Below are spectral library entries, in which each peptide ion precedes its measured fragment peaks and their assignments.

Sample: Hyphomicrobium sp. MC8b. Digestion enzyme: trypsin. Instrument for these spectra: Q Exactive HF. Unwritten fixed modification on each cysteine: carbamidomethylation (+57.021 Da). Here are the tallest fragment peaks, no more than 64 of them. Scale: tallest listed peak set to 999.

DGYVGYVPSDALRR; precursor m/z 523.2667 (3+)
110.071 36
112.087 28 immonium R-NH3
116.070 15
119.049 47
120.081 58
129.102 92 internal VG-CO
130.086 31
136.075 999 immonium Y
143.117 33
145.060 11 a2
147.112 16
157.096 13 internal VG
157.133 14 internal AL-CO
158.092 13 y1-NH3
159.076 14
159.091 26
169.133 28 internal VP-CO
171.149 12
173.055 16 b2
175.119 181 y1
178.052 34
183.112 13
185.127 11 internal AL
193.096 110 internal GY-CO
197.127 14 internal VP
205.034 30
210.025 90
213.649 26
221.092 100 internal GY
235.143 54
240.134 12
242.149 40
253.165 33
258.174 70 y4(2+)
275.137 25
290.114 11
300.118 32 internal PSD
301.058 14
308.121 15 a3
320.160 59 internal GYV
329.194 11
336.118 58 b3
359.240 16
393.220 11
407.729 193 y7(2+)
426.245 47
457.264 39 y8(2+)
458.273 11
498.314 26 y4-NH3
515.343 24 y4
567.307 72 y10(2+)
598.327 28
616.836 27 y11(2+)
640.335 75 internal PSDALR
658.352 61
700.371 30 y6-NH3
717.396 12 y6
754.416 39
796.433 27 y7-H2O
797.426 83 y7-NH3
798.420 13
804.507 52
814.457 67 y7
873.450 12
Confidence in the match: 99%

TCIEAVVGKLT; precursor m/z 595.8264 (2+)
84.045 39 immonium E-H2O
84.081 215 immonium K-NH3
86.097 979 immonium L/I
101.071 92
102.055 42 y1-H2O
110.072 92
119.082 999
119.091 36
120.066 55 y1
120.081 161
129.102 856
130.087 47
136.076 96
143.118 47
145.097 132
147.113 43
155.118 40
159.091 53
169.097 49
171.076 43
171.113 58
175.119 45
186.124 714
199.181 137
199.813 35
201.086 127
203.121 36
212.847 39
212.868 93
215.139 135 y2-H2O
227.049 260
233.147 71 y2
234.090 277 a2
243.133 96
246.126 171
262.085 991 b2
270.181 36 internal AVV
281.197 85
282.146 45 internal EAV-H2O
284.160 179
285.011 39
285.192 231 internal VGK
299.208 132 internal GKL
300.155 217 internal EAV
314.171 210 internal IEA
357.068 36
361.243 151 y3
375.171 92 b3
383.187 36
385.251 145
398.276 198 internal VGKL
399.225 54 internal EAVV
413.240 110 internal IEAV
418.266 173 y4
497.340 49
504.210 41 b4
517.331 118 y5
568.380 103
679.411 54
687.437 51 y7
697.419 128
810.504 95
816.482 38 y8
846.454 43
Confidence in the match: 99%

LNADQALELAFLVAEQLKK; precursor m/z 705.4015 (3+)
147.113 144 y1
157.133 210 internal AL-CO
158.093 175 internal NA-CO
183.113 736
185.128 290 internal AL
185.164 62
186.087 206 internal NA
187.071 60 internal AD
194.081 142
200.104 133 internal QA
200.140 185 a2
201.087 69 internal AE
211.108 526 b2-NH3
215.139 151 internal LE-CO
228.134 999 b2
233.166 76 internal FL-CO
240.099 124 internal EQ-H2O
242.186 227 internal LK
243.133 398 internal LE
244.093 298 internal DQ
254.149 226
258.108 133 internal EQ
261.160 163 internal FL
275.207 319 y2
296.161 186 internal ALE-H2O
299.171 175 b3
301.115 69 internal NAD
313.187 128 internal QAL
314.170 306 internal ALE
315.130 676 internal ADQ
325.189 154
329.147 402 internal AEQ
332.197 189 internal LAF
356.219 129 internal LEL
386.166 245 internal ADQA
388.294 220 y3
397.170 79 b4-NH3
425.206 160
427.255 120 internal ALEL
428.215 185 internal DQAL
431.267 121 internal AFLV
442.229 278 internal QALE
454.230 71
499.325 137 y4-NH3
516.353 283 y4
538.289 119
541.300 148
574.331 60
596.265 62 b6-NH3
613.295 172 b6
631.347 69
645.391 345 y5
655.377 64
716.432 926 y6
815.498 937 y7
838.395 162 b8-NH3
855.413 220 b8
872.487 73
928.586 619 y8
1075.652 937 y9
1146.689 741 y10
1259.774 594 y11
1388.816 416 y12
1501.886 149 y13
Confidence in the match: 99%

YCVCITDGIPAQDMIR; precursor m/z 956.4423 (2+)
133.043 41 immonium C(cam)
136.076 204 immonium Y
169.097 19 internal PA
175.119 124 y1
181.097 256
204.135 35
207.113 34
228.097 20
232.111 52 internal CV-CO
233.092 90
246.127 69 internal CI-CO
260.106 122 internal CV
274.124 53 internal CI
282.180 23 internal IPA
286.139 19 internal DGI
288.203 29 y2
296.106 62 a2
297.154 45 internal PAQ
307.074 58
324.101 433 b2
329.126 71
332.160 164
351.201 32
357.158 23
375.161 27
387.186 19 internal ITDG
392.161 25
412.180 59 internal PAQD
415.197 19
419.243 211 y3
420.136 82 internal CVC
423.169 140 b3
437.185 23
440.195 27
442.210 30
456.213 25
467.223 19
491.231 23
492.188 103
506.208 31
533.221 20 internal CVCI
534.275 48 y4
543.220 40 internal PAQDM
547.220 19
555.203 19 a4
583.201 45 b4
651.262 20
656.312 34
662.328 39 y5
733.365 27 y6
770.377 20
813.393 88 y7-NH3
830.418 999 y7
943.501 61 y8
1000.523 563 y9
1115.551 170 y10
1172.568 26
1216.598 514 y11
1296.687 19
1308.594 19
1329.683 174 y12
1472.697 32 y13-NH3
1489.715 179 y13
1588.787 92 y14
Confidence in the match: 99%